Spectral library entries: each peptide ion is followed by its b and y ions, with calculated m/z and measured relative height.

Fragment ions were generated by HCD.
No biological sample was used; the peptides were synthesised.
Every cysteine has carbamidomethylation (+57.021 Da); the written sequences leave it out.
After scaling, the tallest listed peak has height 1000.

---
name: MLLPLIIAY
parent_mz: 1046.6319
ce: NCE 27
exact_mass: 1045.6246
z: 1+
moz: [245.132, 358.216, 455.269, 479.286, 568.353, 681.437, 689.423, 794.521, 802.507, 865.558]
relInt: [53, 118, 152, 18, 600, 1000, 502, 325, 74, 196]
label: ["b2", "b3", "b4", "y4", "b5", "b6", "y6", "b7", "y7", "b8"]

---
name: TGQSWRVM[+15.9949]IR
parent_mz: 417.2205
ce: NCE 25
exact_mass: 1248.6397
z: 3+
moz: [159.076, 175.119, 267.657, 287.135, 288.203, 345.708, 358.677, 374.167, 435.238, 438.747, 482.263, 538.271, 546.293, 560.246, 574.803, 716.347]
relInt: [174, 19, 2, 34, 11, 56, 2, 9, 13, 121, 700, 100, 667, 1, 1000, 2]
label: ["b2", "y1", "y4++", "b3", "y2", "y5++", "b6++", "b4", "y3", "y6++", "y7++", "b9++", "y8++", "b5", "y9++", "b6"]

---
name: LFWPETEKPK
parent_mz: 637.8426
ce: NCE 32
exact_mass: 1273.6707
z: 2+
moz: [147.113, 244.166, 261.160, 372.261, 414.727, 447.239, 501.303, 507.766, 544.292, 581.301, 602.351, 731.393, 828.446, 1014.525, 1161.594]
relInt: [25, 92, 260, 61, 216, 53, 17, 256, 7, 16, 87, 76, 1000, 203, 19]
label: ["y1", "y2", "b2", "y3", "y7++", "b3", "y4", "y8++", "b4", "y9++", "y5", "y6", "y7", "y8", "y9"]

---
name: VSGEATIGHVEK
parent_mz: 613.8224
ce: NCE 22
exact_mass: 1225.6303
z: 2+
moz: [147.113, 187.108, 244.129, 276.155, 373.172, 375.224, 427.740, 444.209, 492.261, 512.283, 520.772, 540.770, 545.257, 564.288, 569.304, 658.341, 682.388, 715.362, 783.436, 852.421, 854.473, 951.489, 983.516, 1040.537, 1080.532, 1127.569]
relInt: [130, 348, 42, 159, 278, 112, 24, 170, 60, 136, 888, 24, 76, 1000, 586, 130, 295, 31, 430, 90, 469, 116, 66, 349, 121, 126]
label: ["y1", "b2", "b3", "y2", "b4", "y3", "y8++", "b5", "y9++", "y4", "y10++", "b11++", "b6", "y11++", "y5", "b7", "y6", "b8", "y7", "b9", "y8", "b10", "y9", "y10", "b11", "y11"]